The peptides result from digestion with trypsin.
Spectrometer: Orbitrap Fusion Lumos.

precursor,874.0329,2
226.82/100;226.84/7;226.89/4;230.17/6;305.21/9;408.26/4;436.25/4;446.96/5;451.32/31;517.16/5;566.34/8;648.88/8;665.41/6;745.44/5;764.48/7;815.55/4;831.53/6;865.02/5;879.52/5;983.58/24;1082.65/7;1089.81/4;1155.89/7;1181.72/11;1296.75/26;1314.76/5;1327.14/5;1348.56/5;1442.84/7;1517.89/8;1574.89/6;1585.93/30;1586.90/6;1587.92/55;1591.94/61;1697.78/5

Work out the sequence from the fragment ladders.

At charge 2+, a precursor m/z of 874.0329 gives a neutral mass of 1746.051 Da.

y series, read from the C-terminus, starting from water plus a proton (19.018):
y1 451.32: +432.30 = K(+304.21)
y2 566.34: +115.02 = D
y3 665.41: +99.07 = V
y4 764.48: +99.07 = V
From the final y ion to the full peptide (MH+): 982.58 = unidentified residues

The b series goes from the N-terminus, and its starting value is a proton (1.007):
b1 436.25: +435.24 = M with the terminal +304.21
b3 983.58: +547.33 = a mass that would fit D + K(+304.21)
b4 1082.65: +99.07 = V
b5 1181.72: +99.07 = V
b6 1296.75: +115.03 = D
Between the last b ion and the whole peptide (MH+ - H2O): 432.30 = K(+304.21)

Together the steps give [TMTpro]-M<gap 547.33>VVDK[TMTpro], with each open stretch written as its mass.

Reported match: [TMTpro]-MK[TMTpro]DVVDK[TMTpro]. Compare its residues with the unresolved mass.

Gap 547.33 -> K[TMTpro]D (547.329)
Its calculated mass is 1746.053 Da, and the precursor gives 1746.051.

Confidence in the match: 99%
Explained peaks: 305.21: cleaved tag | 408.26: a1 | 436.25: b1 | 451.32: y1 | 566.34: y2 | 648.88: b6²⁺ | 665.41: y3 | 764.48: y4 | 865.02: p-H2O²⁺ | 983.58: b3 | 1082.65: b4 | 1181.72: b5 | 1296.75: b6